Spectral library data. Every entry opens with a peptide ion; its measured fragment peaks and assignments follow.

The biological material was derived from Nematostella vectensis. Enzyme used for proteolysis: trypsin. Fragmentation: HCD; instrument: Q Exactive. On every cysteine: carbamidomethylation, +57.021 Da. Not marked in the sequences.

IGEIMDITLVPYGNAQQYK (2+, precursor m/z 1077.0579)
159.092 8
171.114 2 <b2>
175.120 2
201.124 2 <internal-DI-CO>
215.140 3 <internal-IT>
218.292 3
227.104 6
229.120 2 <internal-DI>
243.134 2 <internal-EI>
245.132 2 <internal-IM>
253.096 3
300.157 21 <b3>
360.160 5 <internal-IMD>
369.177 2
385.245 2 <a4>
413.241 3 <b4>
431.198 6 <internal-GEIM>
438.237 3 <y3>
443.197 2
473.241 2
508.188 3
528.276 2
537.310 2
545.256 2
546.227 6
565.276 2
566.292 3 <y4>
574.296 2
599.313 2
631.301 6
659.309 15 <b6>
673.351 2
681.329 12
736.389 7
742.347 7
744.403 2 <a7>
751.367 2 <y6>
760.357 2
772.391 3 <b7>
808.396 7 <y7>
847.414 3
848.396 7
855.425 11 <b8-H2O>
873.445 6 <b8>
954.513 2
960.507 2
968.520 7 <b9-H2O>
972.510 3
1051.508 2
1068.280 2
1068.515 100 <y9>
1068.753 2
1085.600 2 <b10>
1167.582 23 <y10>
1180.523 2
1259.645 2
1280.673 7 <y11>
1381.727 17 <y12>
1494.789 3 <y13>
1525.594 2
1609.853 5 <y14>
1610.801 2
1741.869 2
1790.790 2
Confidence in the match: confident

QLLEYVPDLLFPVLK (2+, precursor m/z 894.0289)
129.066 8
129.103 5 <y1-H2O>
136.076 24 <imm. Y>
159.092 5
166.987 4
170.791 4
185.507 4
188.905 4
196.145 8
197.129 31 <internal-VP>
201.126 4 <internal-DL-CO>
205.018 4
214.156 53 <a2>
218.007 5
224.140 17 <b2-H2O>
225.125 4 <b2-NH3>
227.177 5 <internal-LL>
229.119 5 <internal-DL>
242.150 44 <b2>
243.135 29 <internal-LE>
244.169 4
260.198 10 <y2>
263.141 5 <internal-YV>
300.702 4
310.213 10 <internal-PVL>
326.173 7 <internal-PDL>
338.208 27 <b3-NH3>
355.235 22 <b3>
406.202 6
439.258 8 <internal-PDLL>
456.320 66 <y4>
466.267 8 <b4-H2O>
467.252 25 <b4-NH3>
484.277 6 <b4>
519.279 6 <internal-LLEY>
586.325 6 <internal-PDLLF>
603.388 19 <y5>
613.372 5
629.333 6 <b5-H2O>
630.324 8
885.527 6
1041.637 100 <y9>
1140.709 18 <y10>
1303.757 9 <y11>
1304.777 18
1432.814 17 <y12>
1433.798 7
1545.884 9 <y13>
1546.880 15 <y13 isotope>
Confidence in the match: confident

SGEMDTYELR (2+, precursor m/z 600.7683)
84.045 21 <imm. E-H2O>
84.082 21
86.097 100 <imm. L/I>
101.072 25
102.056 44 <imm. E>
104.054 19 <imm. M>
110.072 30
117.067 17 <a2>
120.081 31
129.103 52
130.050 15
130.087 5
133.044 15
136.076 26 <imm. Y>
145.061 45 <b2>
147.077 25
147.113 14
159.077 12
159.092 9
159.113 9
171.150 9
173.129 13
175.120 27 <y1>
182.082 5
185.130 5
185.166 5
187.072 19
187.108 5
199.181 9
200.140 13
201.124 12
207.113 9
209.104 13
215.139 19
228.135 11
229.156 21
242.151 25
243.134 23
260.162 24
274.103 61 <b3>
284.198 10
288.204 26 <y2>
301.114 12
304.178 5
322.189 13
341.220 17
342.204 40
370.209 11
417.246 14 <y3>
435.272 10
529.267 9
580.313 23 <y4>
583.340 8
616.314 12
634.282 11
681.362 34 <y5>
689.364 17
700.435 9
746.385 10
796.384 65 <y6>
802.434 14
814.477 10
927.425 49 <y7>
999.567 7
Confidence in the match: confident

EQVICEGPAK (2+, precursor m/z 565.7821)
84.045 32 <imm. E-H2O>
84.082 21 <imm. K-NH3>
86.043 4
86.097 69 <imm. L/I>
97.726 8
101.071 3 <imm. Q>
102.056 24 <a1>
110.072 21
118.265 3
129.066 43
129.103 29 <y1-H2O>
130.086 6 <y1-NH3>
131.201 3
136.076 4
147.077 21
147.113 19 <y1>
175.119 4
181.880 4
185.166 19
195.077 4
200.139 4 <y2-H2O>
212.103 21
223.071 4
240.098 95 <b2-H2O>
241.081 12 <b2-NH3>
249.159 4
258.109 41 <b2>
258.146 3
311.172 31
315.204 21 <y3>
339.167 58 <b3-H2O>
347.105 4 <internal-CEG>
357.177 7 <b3>
359.315 4
372.226 45 <y4>
387.694 8 <y7^2+>
414.212 5
483.255 4 <y5-H2O>
501.270 23 <y5>
544.774 4
557.763 7
562.777 4
661.300 100 <y6>
715.357 4
774.383 90 <y7>
847.809 4
873.454 56 <y8>
874.445 18
Confidence in the match: confident

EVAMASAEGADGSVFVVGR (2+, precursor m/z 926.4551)
129.103 16
136.076 10
175.091 6 <internal-AM-CO>
175.120 12 <y1>
201.086 7 <internal-AE>
201.123 28 <a2>
203.085 18 <internal-AM>
215.104 10
219.081 5
229.119 35 <b2>
232.141 52 <y2>
233.096 15
243.136 12
245.078 14
251.107 12
254.151 6
261.091 23
282.146 27 <b3-H2O>
300.157 68 <b3>
331.210 39 <y3>
337.187 27
344.147 26
358.160 12
371.194 9
372.179 10
390.135 34
403.161 6
413.186 20 <b4-H2O>
415.166 5
427.182 6
430.282 23 <y4>
431.198 14 <b4>
440.216 15
457.222 11
472.186 6
474.240 10 <a5>
484.226 13 <b5-H2O>
502.234 11 <b5>
503.221 14
526.246 10
544.208 11
571.259 23 <b6-H2O>
577.349 21 <y5>
657.296 11
675.309 10
676.417 8 <y6>
820.470 41 <y8>
862.368 25
935.498 33 <y9>
991.409 10
1006.539 22 <y10>
1063.557 100 <y11>
1147.500 14
1174.601 10 <y12-H2O>
1192.600 68 <y12>
1234.527 22
1235.527 22
1263.635 41 <y13>
1347.612 5
1348.620 20
1350.671 91 <y14>
1421.711 44 <y15>
1552.760 10 <y16>
1553.750 11
Confidence in the match: confident